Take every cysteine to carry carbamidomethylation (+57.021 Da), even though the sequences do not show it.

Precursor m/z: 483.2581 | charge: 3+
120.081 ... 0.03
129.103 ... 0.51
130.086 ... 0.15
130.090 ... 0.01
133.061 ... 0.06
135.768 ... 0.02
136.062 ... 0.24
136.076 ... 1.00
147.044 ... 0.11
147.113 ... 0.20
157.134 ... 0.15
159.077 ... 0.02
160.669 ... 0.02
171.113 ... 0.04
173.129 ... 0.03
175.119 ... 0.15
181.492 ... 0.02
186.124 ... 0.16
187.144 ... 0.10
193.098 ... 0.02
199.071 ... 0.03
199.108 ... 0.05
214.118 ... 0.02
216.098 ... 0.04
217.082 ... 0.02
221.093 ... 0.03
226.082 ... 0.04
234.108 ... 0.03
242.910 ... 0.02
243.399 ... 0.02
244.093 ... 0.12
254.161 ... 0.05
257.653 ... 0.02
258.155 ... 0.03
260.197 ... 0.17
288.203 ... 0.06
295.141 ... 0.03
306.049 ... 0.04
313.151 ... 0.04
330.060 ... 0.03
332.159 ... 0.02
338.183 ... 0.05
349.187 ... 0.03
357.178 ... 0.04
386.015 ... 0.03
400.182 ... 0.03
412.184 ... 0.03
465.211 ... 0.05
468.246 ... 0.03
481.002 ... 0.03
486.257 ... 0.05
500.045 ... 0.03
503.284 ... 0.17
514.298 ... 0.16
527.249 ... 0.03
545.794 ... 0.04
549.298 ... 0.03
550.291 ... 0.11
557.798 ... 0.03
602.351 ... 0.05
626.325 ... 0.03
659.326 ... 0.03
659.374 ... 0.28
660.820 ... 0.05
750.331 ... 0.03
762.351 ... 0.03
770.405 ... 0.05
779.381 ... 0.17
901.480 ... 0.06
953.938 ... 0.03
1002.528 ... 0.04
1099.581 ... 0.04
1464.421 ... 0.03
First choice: YGKPTNQGVNELK
ID confidence: 99%
Molecular formula: C63H102N18O21; Calculated monoisotopic mass: 1446.7467 Da; Error: +4.0 ppm; Bond coverage: 9 of 12; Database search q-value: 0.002; Termini: one end was not made by the enzyme; Residues the ladder does not order: Y1-G2, N6-Q7, N10-E11
Peaks accounted for: 129.10: y1-H2O, 130.09: y1-NH3, 136.08: Imm-Y, 147.11: y1, 171.11: int. PT-CO, 186.12: int. GK, 193.10: a2, 199.11: int. PT, 214.12: int. VN, 216.10: int. TN, 221.09: b2, 226.08: int. NE-H2O, 244.09: int. NE, 260.20: y2, 295.14: int. PTN-H2O, 313.15: int. PTN, 332.16: b3-NH3, 349.19: b3, 357.18: int. NEL, 400.18: int. GVNE, 486.26: y4-NH3, 503.28: y4, 550.29: y10^2, 602.35: y5, 659.37: y6, 770.41: y7-NH3, 901.48: y8, 1002.53: y9, 1099.58: y10

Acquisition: Sample: Saccharomyces cerevisiae. Immunopurified OST complexes (Ost4-1D4 tag) digested by FASP with trypsin; for site occupancy, peptides deglycosylated with EndoH; C18 ZipTip desalting; nanoLC C18 on Q Exactive, HCD data-dependent MS/MS (400–2000 m/z for occupancy, 800–2000 m/z for glycoprofiling). The sample: strain: BY4742 derivative; material: purified oligosaccharyltransferase complex; genotype: OST3 complex only (ost6 deletion, OST3 overexpression, OST4-1D4 tag); extract: tryptic peptides, EndoH deglycosylated. Digestion enzyme: trypsin. Instrument: Q Exactive; fragmentation: HCD.